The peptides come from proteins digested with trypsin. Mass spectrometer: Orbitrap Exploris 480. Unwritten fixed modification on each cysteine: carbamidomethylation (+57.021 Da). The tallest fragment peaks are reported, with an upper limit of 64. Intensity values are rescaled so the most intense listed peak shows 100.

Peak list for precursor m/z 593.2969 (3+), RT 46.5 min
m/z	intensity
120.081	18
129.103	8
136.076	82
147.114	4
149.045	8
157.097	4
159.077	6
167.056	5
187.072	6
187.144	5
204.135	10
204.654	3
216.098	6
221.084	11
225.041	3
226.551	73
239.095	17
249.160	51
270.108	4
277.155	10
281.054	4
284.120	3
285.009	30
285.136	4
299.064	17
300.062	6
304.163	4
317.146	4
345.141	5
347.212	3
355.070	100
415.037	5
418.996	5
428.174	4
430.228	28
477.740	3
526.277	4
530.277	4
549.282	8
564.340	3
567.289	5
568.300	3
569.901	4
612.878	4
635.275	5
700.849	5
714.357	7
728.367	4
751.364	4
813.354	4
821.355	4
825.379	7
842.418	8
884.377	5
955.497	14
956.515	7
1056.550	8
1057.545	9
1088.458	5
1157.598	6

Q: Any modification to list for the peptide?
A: No, nothing to report.

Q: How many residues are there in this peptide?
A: It contains 16 residues.

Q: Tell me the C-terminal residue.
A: K, lysine.

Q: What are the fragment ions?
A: 147.114 y1 +K; 204.135 y2 +G; 430.228 y4 +PE; 567.289 y5 +H; 714.357 y6 +F; 842.418 y7 +Q; 955.497 y8 +L; 1056.550 y9 +T; 1157.598 y10 +T; 700.849 y13²⁺ +GGE; 751.364 y14²⁺ +T; 277.155 b2 +YL; 129.103 y1-H2O; 549.282 y5-H2O; 249.160 a2; 216.098 internal TGG; 345.141 internal TGGE; 526.277 internal LQFH; 120.081 imm F; 136.076 imm Y; 1057.545 y9 13C

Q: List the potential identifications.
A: {"YLTGGETTLQFHPEGK": "very high"}

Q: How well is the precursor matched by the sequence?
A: Calculated m/z: 593.2967; error: +0.3 ppm.

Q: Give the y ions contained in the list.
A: y1, y2, y4, y5, y6, y7, y8, y9, y10, y13 and y14.

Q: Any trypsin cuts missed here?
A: None.